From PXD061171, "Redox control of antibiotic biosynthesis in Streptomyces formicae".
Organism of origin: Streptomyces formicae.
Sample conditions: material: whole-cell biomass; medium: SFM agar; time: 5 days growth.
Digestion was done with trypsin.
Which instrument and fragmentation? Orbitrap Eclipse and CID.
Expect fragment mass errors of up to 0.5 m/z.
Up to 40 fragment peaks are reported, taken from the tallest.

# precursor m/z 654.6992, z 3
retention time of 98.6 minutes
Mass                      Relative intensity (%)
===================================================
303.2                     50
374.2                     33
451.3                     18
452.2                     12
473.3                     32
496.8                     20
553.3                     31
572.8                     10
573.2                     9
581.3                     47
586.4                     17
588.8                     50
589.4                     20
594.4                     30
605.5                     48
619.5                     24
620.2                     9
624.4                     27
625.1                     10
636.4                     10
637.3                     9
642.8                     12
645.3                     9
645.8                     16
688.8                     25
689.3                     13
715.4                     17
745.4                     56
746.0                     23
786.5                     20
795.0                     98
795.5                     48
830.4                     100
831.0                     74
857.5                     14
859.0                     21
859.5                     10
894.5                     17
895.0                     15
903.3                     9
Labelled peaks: [(303.2, "y3"), (374.2, "y4"), (473.3, "y5"), (553.3, "b8++"), (586.4, "y6"), (588.8, "b9++"), (624.4, "b10++"), (688.8, "b11++"), (715.4, "y7"), (745.4, "b12++ or b4-H2O"), (786.5, "y8"), (795.0, "b13++"), (830.4, "b14++"), (857.5, "y9"), (859.0, "b15++"), (894.5, "b16++")]
Putative peptide: (tmtpro)-TLEDSAALAAELVAGAR
Reliability: 90%
Modifications: a TMTpro tag on the N-terminus
Elemental formula: C78[13C]7H145N21[15N]2O29
Precursor mass error: +0.2 ppm
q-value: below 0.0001
Neutral mass: 1961.076 Da
Order not shown by the fragments: T1-L8